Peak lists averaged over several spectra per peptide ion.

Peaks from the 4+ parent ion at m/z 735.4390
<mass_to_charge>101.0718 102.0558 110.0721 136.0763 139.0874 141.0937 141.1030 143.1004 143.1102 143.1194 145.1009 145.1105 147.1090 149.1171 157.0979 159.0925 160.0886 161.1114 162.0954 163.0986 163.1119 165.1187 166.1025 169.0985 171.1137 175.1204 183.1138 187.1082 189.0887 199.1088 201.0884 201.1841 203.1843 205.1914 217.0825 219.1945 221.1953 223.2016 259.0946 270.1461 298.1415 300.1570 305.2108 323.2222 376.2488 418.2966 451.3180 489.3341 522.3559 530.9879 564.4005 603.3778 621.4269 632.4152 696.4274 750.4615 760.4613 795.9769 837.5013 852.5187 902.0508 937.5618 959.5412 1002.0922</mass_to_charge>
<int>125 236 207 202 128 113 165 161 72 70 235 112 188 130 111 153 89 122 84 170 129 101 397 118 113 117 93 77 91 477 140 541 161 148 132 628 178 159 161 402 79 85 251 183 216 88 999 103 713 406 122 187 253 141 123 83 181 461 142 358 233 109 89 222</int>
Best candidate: (itraq8)-ALNLQDK(itraq8)QAIVAEVSEVAK(itraq8)
Conf.: 99%
Monoisotopic mass: 2937.7267 Da | Intensity explained: 40% | Bond coverage: 16 of 18 | Residues whose order the peaks leave open: L4-D6
Annotation: Q immonium 101.0718; E immonium 102.0558; int. VAE 300.1570; intact tag 305.2108; b1 376.2488; y1 451.3180; b2 489.3341; y2 522.3559; b3 603.3778; y3 621.4269; b7²⁺ 696.4274; y4 750.4615; b8²⁺ 760.4613; b9²⁺ 795.9769; y5 837.5013; b10²⁺ 852.5187; b11²⁺ 902.0508; b12²⁺ 937.5618; b6 959.5412; b13²⁺ 1002.0922

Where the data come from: Derived from Escherichia coli. Frag. method: HCD.